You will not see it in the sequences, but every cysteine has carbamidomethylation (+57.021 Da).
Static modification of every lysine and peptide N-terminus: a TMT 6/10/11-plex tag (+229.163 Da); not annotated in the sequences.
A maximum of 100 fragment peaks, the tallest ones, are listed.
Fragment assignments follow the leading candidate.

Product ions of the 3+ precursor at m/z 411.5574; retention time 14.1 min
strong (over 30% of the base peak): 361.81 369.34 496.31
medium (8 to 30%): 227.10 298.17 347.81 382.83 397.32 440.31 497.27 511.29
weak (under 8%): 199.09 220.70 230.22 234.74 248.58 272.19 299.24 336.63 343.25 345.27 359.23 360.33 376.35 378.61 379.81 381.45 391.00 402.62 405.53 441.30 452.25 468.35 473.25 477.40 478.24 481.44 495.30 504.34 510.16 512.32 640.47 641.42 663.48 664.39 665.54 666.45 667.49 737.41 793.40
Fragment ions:
ion	m/z
y4	440.31
y4^2	220.70
y5	511.29
y6	640.47
y7^2	369.34
b1	359.23
b2	496.31
b2^2	248.58
b4^2	361.81
b5^2	397.32
b7^2	481.44
y7-H2O^2	360.33
a2	468.35
y4 13C	441.30
b2 13C	497.27
y5 13C	512.32
y6 13C	641.42
Likeliest peptide: EHPEAPAPR
Conf.: almost certain, 99%
Also possible: n/a
PTMs: only the fixed ones; Calculated mass: 1231.6512 Da; Share of listed intensity explained: 77%; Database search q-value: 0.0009; Protein's organism: Mus musculus; Measured neutral mass: 1231.650 Da

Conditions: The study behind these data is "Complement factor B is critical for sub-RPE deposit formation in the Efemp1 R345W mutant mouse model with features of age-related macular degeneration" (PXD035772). The material is from Mus musculus. Protease for the digest: trypsin. Measured on Orbitrap Fusion Lumos (CID). Fragments were measured at unit resolution, so match them within 0.5 m/z.